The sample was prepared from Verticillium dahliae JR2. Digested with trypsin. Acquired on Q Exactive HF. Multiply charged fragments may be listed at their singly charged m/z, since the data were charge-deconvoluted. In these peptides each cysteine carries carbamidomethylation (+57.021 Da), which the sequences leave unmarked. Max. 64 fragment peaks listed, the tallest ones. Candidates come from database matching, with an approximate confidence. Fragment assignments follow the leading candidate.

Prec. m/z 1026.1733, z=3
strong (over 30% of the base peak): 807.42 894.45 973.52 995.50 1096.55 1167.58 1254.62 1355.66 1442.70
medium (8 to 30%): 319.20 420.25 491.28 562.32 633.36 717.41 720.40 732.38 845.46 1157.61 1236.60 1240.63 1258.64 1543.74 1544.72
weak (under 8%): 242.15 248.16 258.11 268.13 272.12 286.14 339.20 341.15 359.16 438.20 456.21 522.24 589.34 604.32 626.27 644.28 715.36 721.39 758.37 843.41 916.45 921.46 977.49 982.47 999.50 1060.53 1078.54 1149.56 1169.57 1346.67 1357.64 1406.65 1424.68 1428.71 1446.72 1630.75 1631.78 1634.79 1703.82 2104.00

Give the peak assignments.
248.16 y2, 319.20 y3, 420.25 y4, 491.28 y5, 562.32 y6, 633.36 y7, 720.40 y8, 807.42 y9, 894.45 y10, 995.50 y11, 1096.55 y12, 1167.58 y13, 1254.62 y14, 1355.66 y15, 1442.70 y16, 1543.74 y17, 2104.00 y23, 242.15 b3, 339.20 b4, 589.34 b6, 717.41 b7, 845.46 b8, 973.52 b9, 1157.61 b11, 1258.64 b12, 1446.72 b14, 977.49 y11-18, 1078.54 y12-18, 1149.56 y13-18, 1236.60 y14-18, 1424.68 y16-18, 1428.71 b14-18, 715.36 b14-17^2, 1703.82 b17-18, 982.47 b20-17^2, 1406.65 b30-17^2, 268.13 internal PST-18, 286.14 internal PST, 522.24 internal HQQQ, 732.38 internal PIHQQQ

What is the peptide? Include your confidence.
GALPIHQQQPSTSTSTSTSATTSSSAAATATK
Confidence: firm, 99%

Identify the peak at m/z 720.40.
m/z 720.40, ion y8, the last 8 residues (SAAATATK), charge 1+.